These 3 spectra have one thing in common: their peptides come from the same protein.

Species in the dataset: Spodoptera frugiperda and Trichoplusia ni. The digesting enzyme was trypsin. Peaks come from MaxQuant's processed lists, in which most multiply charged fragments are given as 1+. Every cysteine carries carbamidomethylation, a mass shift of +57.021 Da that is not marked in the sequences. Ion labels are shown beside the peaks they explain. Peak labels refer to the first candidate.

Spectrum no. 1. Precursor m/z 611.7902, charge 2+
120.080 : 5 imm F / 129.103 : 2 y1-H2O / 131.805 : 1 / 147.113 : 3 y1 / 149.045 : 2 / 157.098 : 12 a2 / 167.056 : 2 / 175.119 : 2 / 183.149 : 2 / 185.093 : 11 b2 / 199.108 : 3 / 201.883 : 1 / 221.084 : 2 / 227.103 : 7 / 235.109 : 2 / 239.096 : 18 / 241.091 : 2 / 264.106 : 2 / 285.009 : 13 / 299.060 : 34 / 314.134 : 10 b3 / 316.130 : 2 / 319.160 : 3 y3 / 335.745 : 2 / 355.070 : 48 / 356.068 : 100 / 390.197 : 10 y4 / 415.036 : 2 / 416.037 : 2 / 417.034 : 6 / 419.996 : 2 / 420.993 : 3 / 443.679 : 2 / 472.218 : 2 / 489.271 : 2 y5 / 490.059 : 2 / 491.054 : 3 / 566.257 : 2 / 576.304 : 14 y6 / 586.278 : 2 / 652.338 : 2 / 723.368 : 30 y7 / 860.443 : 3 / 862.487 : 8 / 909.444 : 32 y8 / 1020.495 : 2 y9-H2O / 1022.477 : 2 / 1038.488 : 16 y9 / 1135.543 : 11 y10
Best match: SPEWFSVAGDK
Reliability: 0.99
Other contenders: none

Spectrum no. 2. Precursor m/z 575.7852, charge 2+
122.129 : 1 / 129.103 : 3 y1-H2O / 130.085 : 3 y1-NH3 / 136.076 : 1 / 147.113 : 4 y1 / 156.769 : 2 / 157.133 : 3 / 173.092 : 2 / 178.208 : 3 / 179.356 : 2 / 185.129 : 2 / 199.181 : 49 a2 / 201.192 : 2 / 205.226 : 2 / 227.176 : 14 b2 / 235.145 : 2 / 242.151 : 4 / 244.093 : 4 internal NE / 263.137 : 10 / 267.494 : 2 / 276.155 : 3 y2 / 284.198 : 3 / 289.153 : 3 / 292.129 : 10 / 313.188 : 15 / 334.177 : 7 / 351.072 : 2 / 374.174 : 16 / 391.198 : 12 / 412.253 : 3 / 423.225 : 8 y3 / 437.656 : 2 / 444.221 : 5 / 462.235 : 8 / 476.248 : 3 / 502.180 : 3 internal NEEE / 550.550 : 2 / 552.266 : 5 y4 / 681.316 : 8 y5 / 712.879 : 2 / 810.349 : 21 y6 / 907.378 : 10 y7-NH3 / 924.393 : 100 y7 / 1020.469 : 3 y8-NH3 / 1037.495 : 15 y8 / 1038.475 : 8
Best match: LLNEEEFEK
Reliability: 0.99
Other contenders: none

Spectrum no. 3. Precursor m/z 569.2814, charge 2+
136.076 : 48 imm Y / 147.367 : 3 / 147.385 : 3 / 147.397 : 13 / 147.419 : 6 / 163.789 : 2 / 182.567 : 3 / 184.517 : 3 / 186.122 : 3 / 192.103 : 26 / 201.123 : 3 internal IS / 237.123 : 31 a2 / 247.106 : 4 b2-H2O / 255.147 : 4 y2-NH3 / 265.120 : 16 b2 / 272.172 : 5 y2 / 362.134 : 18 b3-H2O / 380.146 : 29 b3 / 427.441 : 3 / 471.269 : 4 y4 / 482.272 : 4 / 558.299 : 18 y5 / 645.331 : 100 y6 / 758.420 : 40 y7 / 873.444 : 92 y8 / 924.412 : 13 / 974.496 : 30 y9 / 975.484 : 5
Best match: YTDISSQAPR
Reliability: 0.99
Other contenders: none

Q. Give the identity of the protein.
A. TELO2-interacting protein 1 homolog isoform X1 (LOC113496337, A0A7E5VSI8, Trichoplusia ni).

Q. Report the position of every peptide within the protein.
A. SPEWFSVAGDK (290-300), YTDISSQAPR (604-613), LLNEEEFEK (814-822).

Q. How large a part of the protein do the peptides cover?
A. Of the 1096 residues in the protein, the peptides cover 30, or 3%.